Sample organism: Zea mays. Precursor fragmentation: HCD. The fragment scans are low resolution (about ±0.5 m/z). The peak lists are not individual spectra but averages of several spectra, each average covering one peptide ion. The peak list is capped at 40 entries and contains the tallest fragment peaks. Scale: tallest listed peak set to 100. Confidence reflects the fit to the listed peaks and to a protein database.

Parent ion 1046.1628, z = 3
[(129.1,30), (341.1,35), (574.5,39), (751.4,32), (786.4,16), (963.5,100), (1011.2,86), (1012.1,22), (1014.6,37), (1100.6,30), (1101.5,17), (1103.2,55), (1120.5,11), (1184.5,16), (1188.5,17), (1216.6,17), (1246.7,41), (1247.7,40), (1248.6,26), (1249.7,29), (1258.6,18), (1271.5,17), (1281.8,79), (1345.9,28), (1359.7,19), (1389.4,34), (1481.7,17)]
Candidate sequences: {"GVTTSQ[Deamidated]LDELAAETAAAM[Oxidation]TASHPDYASLAAR": "90%"}
Modified residues: deamidation on Q6 and oxidation on M18
Intensity explained: 67%
Peak assignments: 129.1 = a(2), 341.1 = b(4)-H2O, 751.4 = y(7), 786.4 = b(8)-NH3, 963.5 = y(9), 1011.2 = y(20)++, 1100.6 = y(10), 1101.5 = y(10) M+1, 1103.2 = y(22)++, 1184.5 = b(24)-H2O++, 1258.6 = y(12), 1281.8 = y(25)++, 1345.9 = b(27)-NH3++ or y(26)++, 1359.7 = y(13), 1389.4 = y(27)++, 1481.7 = b(30)++ or y(29)-H2O++